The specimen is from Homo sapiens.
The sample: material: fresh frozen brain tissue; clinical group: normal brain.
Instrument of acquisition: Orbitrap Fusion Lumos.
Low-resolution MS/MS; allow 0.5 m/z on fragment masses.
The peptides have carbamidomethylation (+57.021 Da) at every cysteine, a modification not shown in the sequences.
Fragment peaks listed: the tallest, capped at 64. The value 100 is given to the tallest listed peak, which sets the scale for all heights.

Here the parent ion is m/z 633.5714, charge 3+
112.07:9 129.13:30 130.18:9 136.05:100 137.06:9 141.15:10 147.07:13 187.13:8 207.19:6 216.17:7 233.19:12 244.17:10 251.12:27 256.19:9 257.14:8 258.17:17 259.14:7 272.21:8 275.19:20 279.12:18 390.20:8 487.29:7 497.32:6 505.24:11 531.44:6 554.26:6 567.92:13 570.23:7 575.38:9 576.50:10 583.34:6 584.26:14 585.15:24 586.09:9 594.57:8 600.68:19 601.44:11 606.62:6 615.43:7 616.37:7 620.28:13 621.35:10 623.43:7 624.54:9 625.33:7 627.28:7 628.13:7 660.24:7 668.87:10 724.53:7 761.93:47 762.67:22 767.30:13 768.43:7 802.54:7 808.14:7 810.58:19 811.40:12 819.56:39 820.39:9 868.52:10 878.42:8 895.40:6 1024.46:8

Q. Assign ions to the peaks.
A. 136.05 immonium Y, 761.93 y13-H3PO4 2+, 819.56 y14-H3PO4 2+, 129.13 y1-H2O, 251.12 a2, 275.19 y2, 279.12 b2, 258.17 y2-NH3, 567.92 y9-H2O 2+, 767.30 y6, 147.07 y1, 620.28 y5, 505.24 y4, 868.52 y14 2+, 668.87 y11-H3PO4 2+, 390.20 y3, 1024.46 y8, 487.29 y4-H2O, 768.43 y6 isotope, 895.40 y7

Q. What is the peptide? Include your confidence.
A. YDGES[Phospho]DKEQFDDDQK
Probability correct: 0.99
Other contenders: none found

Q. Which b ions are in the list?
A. b2.

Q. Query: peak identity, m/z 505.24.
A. m/z 505.24, ion y4, the last 4 residues (DDQK), charge 1+.